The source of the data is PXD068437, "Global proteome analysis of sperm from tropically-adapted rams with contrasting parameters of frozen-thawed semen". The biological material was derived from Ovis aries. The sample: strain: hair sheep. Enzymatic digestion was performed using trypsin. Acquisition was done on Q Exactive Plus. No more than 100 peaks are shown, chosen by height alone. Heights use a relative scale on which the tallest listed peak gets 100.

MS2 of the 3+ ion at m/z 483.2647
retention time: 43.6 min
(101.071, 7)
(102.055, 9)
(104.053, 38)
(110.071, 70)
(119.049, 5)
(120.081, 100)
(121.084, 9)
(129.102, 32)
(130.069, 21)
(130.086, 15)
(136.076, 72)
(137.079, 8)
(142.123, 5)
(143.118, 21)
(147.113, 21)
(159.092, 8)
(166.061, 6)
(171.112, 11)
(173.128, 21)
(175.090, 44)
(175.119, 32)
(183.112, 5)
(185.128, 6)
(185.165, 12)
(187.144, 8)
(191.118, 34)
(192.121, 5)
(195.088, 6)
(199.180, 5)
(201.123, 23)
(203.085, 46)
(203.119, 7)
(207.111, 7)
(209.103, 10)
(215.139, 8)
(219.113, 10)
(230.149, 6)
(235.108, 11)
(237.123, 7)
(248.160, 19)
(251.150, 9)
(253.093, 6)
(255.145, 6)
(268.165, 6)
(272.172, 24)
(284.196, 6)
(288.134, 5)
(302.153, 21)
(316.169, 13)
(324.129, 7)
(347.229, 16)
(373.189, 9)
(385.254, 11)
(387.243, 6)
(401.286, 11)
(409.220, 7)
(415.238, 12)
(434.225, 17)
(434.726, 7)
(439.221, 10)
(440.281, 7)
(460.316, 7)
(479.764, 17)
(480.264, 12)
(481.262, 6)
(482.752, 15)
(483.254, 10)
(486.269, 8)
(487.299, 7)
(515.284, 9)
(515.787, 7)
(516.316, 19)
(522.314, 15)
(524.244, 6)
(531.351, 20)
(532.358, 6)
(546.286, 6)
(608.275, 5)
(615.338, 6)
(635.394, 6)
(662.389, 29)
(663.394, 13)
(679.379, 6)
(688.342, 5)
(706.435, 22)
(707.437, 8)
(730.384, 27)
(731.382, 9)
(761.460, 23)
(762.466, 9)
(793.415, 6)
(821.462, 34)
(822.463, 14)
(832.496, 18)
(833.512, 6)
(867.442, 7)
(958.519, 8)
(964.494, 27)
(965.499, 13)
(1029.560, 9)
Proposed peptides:
  AFSIAHDALHIPR (99%)
Mods: none | Molecular formula: C66H102N20O17 | Calculated mass: 1446.7732 Da | Precursor mass error: -0.6 ppm | Matched intensity: 33% | Cleavages seen: 10 of 12 | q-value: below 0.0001 | Precursor neutral mass: 1446.772 Da
Fragment matches: imm. H = 110.071; imm. F = 120.081; imm. F M+1 = 121.084; y1 = 175.119; a2 = 191.118; a2 M+1 = 192.121; b2 = 219.113; y2-NH3 = 255.145; y2 = 272.172; b3-H2O = 288.134; int(AHD) = 324.129; y3 = 385.254; int(SIAH) = 409.220; y8 2+ = 479.764; y8 2+ M+1 = 480.264; y9 2+ = 515.284; y9 2+ M+1 = 515.787; y4 = 522.314; y11 2+ = 615.338; y5 = 635.394; y6 = 706.435; y6 M+1 = 707.437; y7 = 821.462; y7 M+1 = 822.463; y8 = 958.519; y9 = 1029.560